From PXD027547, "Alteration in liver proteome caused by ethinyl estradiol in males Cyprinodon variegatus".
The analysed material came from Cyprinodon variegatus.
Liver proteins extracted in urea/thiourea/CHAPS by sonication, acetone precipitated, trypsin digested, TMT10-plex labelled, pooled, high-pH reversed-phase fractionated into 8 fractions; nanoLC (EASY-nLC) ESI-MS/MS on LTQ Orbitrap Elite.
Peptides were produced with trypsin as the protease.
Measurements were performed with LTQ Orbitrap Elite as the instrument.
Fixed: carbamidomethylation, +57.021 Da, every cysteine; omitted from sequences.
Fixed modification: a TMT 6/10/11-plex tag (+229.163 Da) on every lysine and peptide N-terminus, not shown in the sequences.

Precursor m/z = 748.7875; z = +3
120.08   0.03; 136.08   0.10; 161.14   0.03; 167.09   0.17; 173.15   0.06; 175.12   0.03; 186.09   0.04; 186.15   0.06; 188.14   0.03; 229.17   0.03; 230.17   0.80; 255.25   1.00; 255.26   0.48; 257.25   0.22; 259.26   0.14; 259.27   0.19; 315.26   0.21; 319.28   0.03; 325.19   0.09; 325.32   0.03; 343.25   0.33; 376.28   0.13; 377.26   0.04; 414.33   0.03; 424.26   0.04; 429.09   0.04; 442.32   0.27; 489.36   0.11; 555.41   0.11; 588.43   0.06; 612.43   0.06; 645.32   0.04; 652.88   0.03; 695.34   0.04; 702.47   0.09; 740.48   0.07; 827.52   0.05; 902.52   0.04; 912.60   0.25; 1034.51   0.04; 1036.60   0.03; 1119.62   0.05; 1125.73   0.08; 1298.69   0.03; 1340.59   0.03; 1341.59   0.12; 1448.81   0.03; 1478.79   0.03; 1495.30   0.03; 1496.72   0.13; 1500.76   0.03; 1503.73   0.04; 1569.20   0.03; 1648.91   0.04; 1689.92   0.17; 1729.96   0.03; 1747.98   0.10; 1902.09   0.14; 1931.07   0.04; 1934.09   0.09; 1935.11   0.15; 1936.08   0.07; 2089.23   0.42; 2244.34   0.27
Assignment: IVIGQSYEGRPLNVLK, firm, 99%
Modifications: only the fixed ones
Chemical formula: C97[13C]8H176N24[15N]2O27
Theoretical neutral mass: 2243.3407 Da
Error: -0.0 ppm
Bond coverage: 12 of 15
Species: Cyprinodon variegatus
Order taken from the database: Y7-E8, G9-R10, P11-L12
Marked peaks:
120.08   0.03 unknown; 136.08   0.10 immonium Y; 161.14   0.03 unknown; 167.09   0.17 unknown; 173.15   0.06 unknown; 175.12   0.03 unknown; 186.09   0.04 unknown; 186.15   0.06 unknown; 188.14   0.03 unknown; 229.17   0.03 unknown; 230.17   0.80 tag ion; 255.25   1.00 unknown; 255.26   0.48 unknown; 257.25   0.22 unknown; 259.26   0.14 unknown; 259.27   0.19 unknown; 315.26   0.21 a1; 319.28   0.03 unknown; 325.19   0.09 int(PLN); 325.32   0.03 unknown; 343.25   0.33 b1; 376.28   0.13 y1; 377.26   0.04 unknown; 414.33   0.03 a2; 424.26   0.04 int(PLNV); 429.09   0.04 unknown; 442.32   0.27 b2; 489.36   0.11 y2; 555.41   0.11 b3; 588.43   0.06 y3; 612.43   0.06 b4; 645.32   0.04 unknown; 652.88   0.03 unknown; 695.34   0.04 unknown; 702.47   0.09 y4; 740.48   0.07 b5; 827.52   0.05 b6; 902.52   0.04 unknown; 912.60   0.25 y6; 1034.51   0.04 unknown; 1036.60   0.03 unknown; 1119.62   0.05 b8; 1125.73   0.08 y8; 1298.69   0.03 unknown; 1340.59   0.03 unknown; 1341.59   0.12 unknown; 1448.81   0.03 unknown; 1478.79   0.03 unknown; 1495.30   0.03 unknown; 1496.72   0.13 unknown; 1500.76   0.03 unknown; 1503.73   0.04 unknown; 1569.20   0.03 unknown; 1648.91   0.04 unknown; 1689.92   0.17 unknown; 1729.96   0.03 unknown; 1747.98   0.10 unknown; 1902.09   0.14 y15; 1931.07   0.04 unknown; 1934.09   0.09 unknown; 1935.11   0.15 unknown; 1936.08   0.07 unknown; 2089.23   0.42 unknown; 2244.34   0.27 prec